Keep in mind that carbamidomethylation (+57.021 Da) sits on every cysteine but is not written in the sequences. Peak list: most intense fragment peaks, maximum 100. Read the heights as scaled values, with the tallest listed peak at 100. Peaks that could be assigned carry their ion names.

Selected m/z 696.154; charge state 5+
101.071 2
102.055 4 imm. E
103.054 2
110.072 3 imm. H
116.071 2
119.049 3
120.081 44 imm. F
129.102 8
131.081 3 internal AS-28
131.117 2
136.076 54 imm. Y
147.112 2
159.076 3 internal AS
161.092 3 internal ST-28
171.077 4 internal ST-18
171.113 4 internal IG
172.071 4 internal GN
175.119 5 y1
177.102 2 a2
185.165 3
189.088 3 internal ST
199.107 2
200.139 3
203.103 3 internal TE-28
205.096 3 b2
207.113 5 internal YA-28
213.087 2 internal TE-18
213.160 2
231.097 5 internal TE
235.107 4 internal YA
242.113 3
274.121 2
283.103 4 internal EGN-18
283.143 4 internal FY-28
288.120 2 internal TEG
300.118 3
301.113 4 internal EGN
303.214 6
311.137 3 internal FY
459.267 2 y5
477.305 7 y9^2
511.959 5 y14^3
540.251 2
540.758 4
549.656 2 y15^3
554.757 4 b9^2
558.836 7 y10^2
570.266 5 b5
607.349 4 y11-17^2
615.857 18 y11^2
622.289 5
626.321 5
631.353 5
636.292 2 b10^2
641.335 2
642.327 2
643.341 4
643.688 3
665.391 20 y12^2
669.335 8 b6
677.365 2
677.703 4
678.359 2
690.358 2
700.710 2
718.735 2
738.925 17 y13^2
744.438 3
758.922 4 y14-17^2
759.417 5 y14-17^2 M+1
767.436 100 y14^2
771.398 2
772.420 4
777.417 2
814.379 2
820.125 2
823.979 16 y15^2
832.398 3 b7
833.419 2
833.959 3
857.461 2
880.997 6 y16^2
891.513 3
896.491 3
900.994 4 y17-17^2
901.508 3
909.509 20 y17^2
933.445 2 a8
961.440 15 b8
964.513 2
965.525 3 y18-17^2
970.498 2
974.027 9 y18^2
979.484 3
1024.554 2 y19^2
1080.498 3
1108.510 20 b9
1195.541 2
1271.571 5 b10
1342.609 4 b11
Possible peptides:
* FGDIHVYEFYASTEGNIGFVNYPRKIGAVGR: 0.99
Formula: C161H234N42O45; Intensity explained: 78%; Cleavages seen: 21 of 30; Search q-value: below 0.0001; Protein: Long-chain fatty acid transport protein 2 (Slc27a2, O35488); Taxon: Mus musculus

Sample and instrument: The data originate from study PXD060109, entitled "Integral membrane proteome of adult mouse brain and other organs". Material from Mus musculus was analysed. Conditions of this sample: genotype: wild type; material: kidney; extract: integral membrane fraction (carbonate-extracted); time: adult. Proteins were digested with trypsin.